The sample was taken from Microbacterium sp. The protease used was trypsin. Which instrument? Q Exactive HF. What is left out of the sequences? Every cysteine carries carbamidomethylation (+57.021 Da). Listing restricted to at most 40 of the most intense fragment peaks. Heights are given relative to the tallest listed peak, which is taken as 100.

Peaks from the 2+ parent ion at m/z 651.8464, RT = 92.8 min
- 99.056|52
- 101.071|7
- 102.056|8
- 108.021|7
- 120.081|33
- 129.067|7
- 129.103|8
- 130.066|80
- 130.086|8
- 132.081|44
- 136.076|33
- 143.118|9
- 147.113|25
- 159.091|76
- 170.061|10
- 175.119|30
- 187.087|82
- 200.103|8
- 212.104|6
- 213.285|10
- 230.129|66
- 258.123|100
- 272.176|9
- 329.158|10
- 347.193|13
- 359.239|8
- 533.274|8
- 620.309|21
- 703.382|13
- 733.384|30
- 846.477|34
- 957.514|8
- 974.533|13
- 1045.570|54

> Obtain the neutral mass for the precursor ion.
Result 1301.678 Da; calc: (m/z − 1.00728) × 2.

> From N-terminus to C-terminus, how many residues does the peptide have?
Peptide length = 11 residues.

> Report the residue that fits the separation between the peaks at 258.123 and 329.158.
The residue mass of alanine (A) is 71.037, which matches the gap of 71.035.

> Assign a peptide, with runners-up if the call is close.
AWAQLLSWAEK - 99%

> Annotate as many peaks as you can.
101.071 imm. Q, 102.056 imm. E, 129.103 y1-H2O, 130.086 y1-NH3, 147.113 y1, 159.091 imm. W, 200.103 internal-AQ, 230.129 a2, 258.123 b2, 329.158 b3, 347.193 y3, 533.274 y4, 620.309 y5, 733.384 y6, 846.477 y7, 957.514 y8-NH3, 974.533 y8, 1045.570 y9

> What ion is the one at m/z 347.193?
The ion observed at m/z 347.193 is y3. It represents the last 3 residues (AEK), charge 1+.

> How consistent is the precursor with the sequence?
We calculate m/z 651.8457, so the error is +1.1 ppm.